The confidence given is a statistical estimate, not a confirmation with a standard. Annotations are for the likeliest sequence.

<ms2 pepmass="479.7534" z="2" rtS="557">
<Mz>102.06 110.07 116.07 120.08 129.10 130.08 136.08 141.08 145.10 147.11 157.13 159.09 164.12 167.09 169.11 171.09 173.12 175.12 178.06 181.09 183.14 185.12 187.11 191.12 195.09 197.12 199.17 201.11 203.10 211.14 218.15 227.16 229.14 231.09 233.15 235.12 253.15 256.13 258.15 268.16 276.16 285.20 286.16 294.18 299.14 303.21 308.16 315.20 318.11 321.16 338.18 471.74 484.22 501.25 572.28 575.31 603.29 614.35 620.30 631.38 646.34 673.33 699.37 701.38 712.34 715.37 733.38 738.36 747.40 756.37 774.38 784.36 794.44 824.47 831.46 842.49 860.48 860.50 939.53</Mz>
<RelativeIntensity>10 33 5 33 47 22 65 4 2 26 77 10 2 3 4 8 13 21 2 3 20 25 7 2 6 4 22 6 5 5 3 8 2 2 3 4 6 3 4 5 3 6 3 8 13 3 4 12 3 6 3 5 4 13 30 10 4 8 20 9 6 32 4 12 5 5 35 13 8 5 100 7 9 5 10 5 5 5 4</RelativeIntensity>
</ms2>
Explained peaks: {"175.12": "y1 +R", "338.18": "y2 +Y", "501.25": "y3 +Y", "572.28": "y4 +A", "673.33": "y5 +T", "774.38": "y6 +T", "321.16": "y2-NH3", "484.22": "y3-NH3", "756.37": "y6-H2O", "136.08": "immonium Y"}
Proposed sequence: AITTAYYR
Confidence: 0.99
Other contenders: n/a
Error: +0.3 ppm; Observed mass: 957.492 Da

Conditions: The sample was digested using trypsin.